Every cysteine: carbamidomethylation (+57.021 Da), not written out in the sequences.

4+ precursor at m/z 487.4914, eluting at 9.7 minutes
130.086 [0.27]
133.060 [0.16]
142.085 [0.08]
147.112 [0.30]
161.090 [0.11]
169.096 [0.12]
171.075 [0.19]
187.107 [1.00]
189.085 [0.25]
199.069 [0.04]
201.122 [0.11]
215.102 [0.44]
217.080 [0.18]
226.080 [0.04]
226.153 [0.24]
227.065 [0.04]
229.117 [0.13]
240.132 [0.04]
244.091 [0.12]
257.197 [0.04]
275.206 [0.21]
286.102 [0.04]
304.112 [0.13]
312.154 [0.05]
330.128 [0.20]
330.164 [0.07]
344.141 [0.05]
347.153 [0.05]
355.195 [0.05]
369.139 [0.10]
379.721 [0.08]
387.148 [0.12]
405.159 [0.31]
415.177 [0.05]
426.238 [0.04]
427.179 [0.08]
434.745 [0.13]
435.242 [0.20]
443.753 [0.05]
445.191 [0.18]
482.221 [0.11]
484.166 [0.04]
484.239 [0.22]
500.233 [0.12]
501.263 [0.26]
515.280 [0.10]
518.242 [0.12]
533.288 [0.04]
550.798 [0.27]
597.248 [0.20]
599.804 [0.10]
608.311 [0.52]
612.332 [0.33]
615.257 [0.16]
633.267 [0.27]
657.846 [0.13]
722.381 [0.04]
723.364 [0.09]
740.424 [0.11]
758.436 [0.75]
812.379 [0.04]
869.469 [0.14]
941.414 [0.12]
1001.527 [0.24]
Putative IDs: {"TSTDLDVDVDQPKEEKK": 0.99}
Molecular formula: C81H135N21O34
Bonds covered: 12 of 16
Observed mass: 1945.936 Da
Residues the ladder does not order: T1-S2, T3-D4, P12-K13
Assigned peaks:
147.112,y1
275.206,y2
533.288,y4
758.436,y6
379.721,y6^2
443.753,y7^2
1001.527,y8
501.263,y8^2
550.798,y9^2
608.311,y10^2
657.846,y11^2
189.085,b2
405.159,b4
518.242,b5
633.267,b6
130.086,y1-17
257.197,y2-18
515.280,y4-18
740.424,y6-18
869.469,y7-17
434.745,y7-18^2
435.242,y7-17^2
599.804,y10-17^2
171.075,b2-18
387.148,b4-18
500.233,b5-18
615.257,b6-18
161.090,a2
187.107,internal DV-28
199.069,internal TD-18
201.122,internal DL-28
215.102,internal DV
217.080,internal TD
226.153,internal PK
229.117,internal DL
244.091,internal DQ
286.102,internal STD-18
304.112,internal STD
312.154,internal TDL-18
330.128,internal DVD
330.164,internal TDL
344.141,internal DLD
355.195,internal PKE
445.191,internal TDLD
484.239,internal PKEE
612.332,internal PKEEK

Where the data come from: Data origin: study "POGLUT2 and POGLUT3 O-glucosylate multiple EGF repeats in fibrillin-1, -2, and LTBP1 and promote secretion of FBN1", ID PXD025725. Sample species: Homo sapiens. Enzyme used for proteolysis: trypsin. Instrument: Q Exactive, HCD.